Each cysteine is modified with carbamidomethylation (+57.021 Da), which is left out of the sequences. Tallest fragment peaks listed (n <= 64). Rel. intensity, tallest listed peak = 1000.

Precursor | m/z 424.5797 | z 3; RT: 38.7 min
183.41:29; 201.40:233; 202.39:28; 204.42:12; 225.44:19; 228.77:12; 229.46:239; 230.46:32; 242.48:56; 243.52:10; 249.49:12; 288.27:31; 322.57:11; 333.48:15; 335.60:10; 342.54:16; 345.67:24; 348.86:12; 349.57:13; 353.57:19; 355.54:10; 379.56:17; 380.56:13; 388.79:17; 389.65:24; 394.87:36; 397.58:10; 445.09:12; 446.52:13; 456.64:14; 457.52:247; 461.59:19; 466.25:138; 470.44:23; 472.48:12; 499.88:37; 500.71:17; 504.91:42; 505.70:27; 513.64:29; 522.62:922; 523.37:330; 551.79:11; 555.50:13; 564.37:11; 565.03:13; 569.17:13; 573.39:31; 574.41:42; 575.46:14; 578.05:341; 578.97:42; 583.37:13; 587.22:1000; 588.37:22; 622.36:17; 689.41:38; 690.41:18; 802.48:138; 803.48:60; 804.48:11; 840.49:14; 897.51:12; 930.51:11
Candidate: IDLKDLLQGEK (50%)
Labelled peaks:
  201.40 a_2
  229.46 b_2
  466.25 y_8^2
  522.62 y_9^2
  574.41 y_5
  575.46 y_5 M+1
  802.48 y_7
  803.48 y_7 M+1

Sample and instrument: Organism: Pseudomonas putida KT2440. The sample: strain: KT2440; material: PHA granules; medium: M63 nitrogen-limited minimal medium with 15 mM sodium octanoate; time: 24 hours; extract: sucrose gradient granule isolation. The sample was digested using trypsin. Recorded with CID fragmentation (instrument: LTQ Orbitrap Velos). Low-resolution MS/MS; allow 0.5 m/z on fragment masses.